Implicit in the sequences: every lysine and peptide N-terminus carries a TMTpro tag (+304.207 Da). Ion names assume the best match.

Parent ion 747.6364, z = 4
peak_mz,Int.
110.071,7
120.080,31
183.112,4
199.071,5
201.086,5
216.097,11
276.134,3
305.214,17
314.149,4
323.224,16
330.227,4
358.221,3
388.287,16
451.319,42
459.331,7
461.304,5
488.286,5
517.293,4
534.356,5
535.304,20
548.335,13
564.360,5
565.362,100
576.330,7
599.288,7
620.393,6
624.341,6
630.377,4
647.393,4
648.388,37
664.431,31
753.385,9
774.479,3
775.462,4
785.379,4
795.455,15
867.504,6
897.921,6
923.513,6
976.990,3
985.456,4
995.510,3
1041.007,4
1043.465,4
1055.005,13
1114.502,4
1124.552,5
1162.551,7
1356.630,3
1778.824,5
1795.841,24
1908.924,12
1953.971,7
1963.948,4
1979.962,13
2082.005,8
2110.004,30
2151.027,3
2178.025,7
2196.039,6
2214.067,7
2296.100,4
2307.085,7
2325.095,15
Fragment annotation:
  451.319 y1
  565.362 y2
  664.431 y3
  624.341 b3
  753.385 b4
  995.510 b6
  1124.552 b7
  1795.841 b13
  599.288 b13+++
  1908.924 b14
  1979.962 b15
  1055.005 b16++
  2196.039 b17
  1162.551 b18++
  548.335 y2-NH3
  774.479 y4-H2O
  775.462 y4-NH3
  1778.824 b13-NH3
  2178.025 b17-H2O
  2307.085 b18-NH3
  201.086 EA internal
  216.097 SQ internal
  110.071 imm. H
  305.214 tag ion
ID: AQ(-17.03)HELEEAEERADIAESQVNK
Posterior probability: 0.70
Next best: none

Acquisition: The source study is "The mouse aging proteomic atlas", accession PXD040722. Origin (species): Mus musculus. Recorded for this sample: strain: C57BL/6J; genotype: wild type; mixed in run: ages 6, 15, 24 and 30 months. Enzyme used for proteolysis: trypsin. What were the spectra measured on? Orbitrap Fusion Lumos.